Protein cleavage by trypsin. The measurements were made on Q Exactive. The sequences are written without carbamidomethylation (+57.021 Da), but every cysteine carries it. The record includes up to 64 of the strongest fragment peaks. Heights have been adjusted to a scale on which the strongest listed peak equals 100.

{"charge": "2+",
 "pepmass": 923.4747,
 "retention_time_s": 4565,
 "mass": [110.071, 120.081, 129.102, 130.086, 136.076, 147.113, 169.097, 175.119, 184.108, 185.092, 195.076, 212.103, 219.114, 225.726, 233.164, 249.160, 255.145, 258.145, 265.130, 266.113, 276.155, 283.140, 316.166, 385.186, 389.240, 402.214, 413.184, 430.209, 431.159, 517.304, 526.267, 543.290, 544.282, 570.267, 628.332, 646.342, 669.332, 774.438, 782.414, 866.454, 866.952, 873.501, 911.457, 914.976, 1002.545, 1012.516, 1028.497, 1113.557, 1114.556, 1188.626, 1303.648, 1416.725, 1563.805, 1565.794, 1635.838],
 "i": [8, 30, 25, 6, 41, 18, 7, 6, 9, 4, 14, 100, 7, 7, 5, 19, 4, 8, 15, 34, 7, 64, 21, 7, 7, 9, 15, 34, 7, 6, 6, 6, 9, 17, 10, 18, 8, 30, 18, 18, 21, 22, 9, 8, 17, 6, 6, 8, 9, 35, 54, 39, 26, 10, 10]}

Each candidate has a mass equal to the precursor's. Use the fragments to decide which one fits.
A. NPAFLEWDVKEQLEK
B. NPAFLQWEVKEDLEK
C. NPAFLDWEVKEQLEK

C, peptide NPAFLDWEVKEQLEK. Per candidate, the matched b and y ions number 16 for A, 12 for B and 18 for C.

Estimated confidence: very strong, 99%
Matched peaks: 212.103 = b2 | 283.140 = b3 | 1303.648 = y10 | 1416.725 = y11 | 1188.626 = y9 | 266.113 = b3-NH3 | 430.209 = b4 | 774.438 = y6 | 120.081 = imm. F | 1563.805 = y12 | 129.102 = y1-H2O | 873.501 = y7 | 866.952 = y14^2 13C | 316.166 = internal-PAF | 782.414 = y12^2 | 147.113 = y1 | 646.342 = y5 | 866.454 = y14^2 | 1002.545 = y8 | 265.130 = b3-H2O | 413.184 = b4-NH3 | 195.076 = b2-NH3 | 628.332 = y5-H2O | 402.214 = a4 | 184.108 = a2 | 258.145 = y2-H2O | 219.114 = internal-AF | 431.159 = internal-DWE | 276.155 = y2 | 169.097 = internal-PA | 389.240 = y3 | 130.086 = y1-NH3 | 517.304 = y4 | 543.290 = b5 | 526.267 = b5-NH3 | 255.145 = a3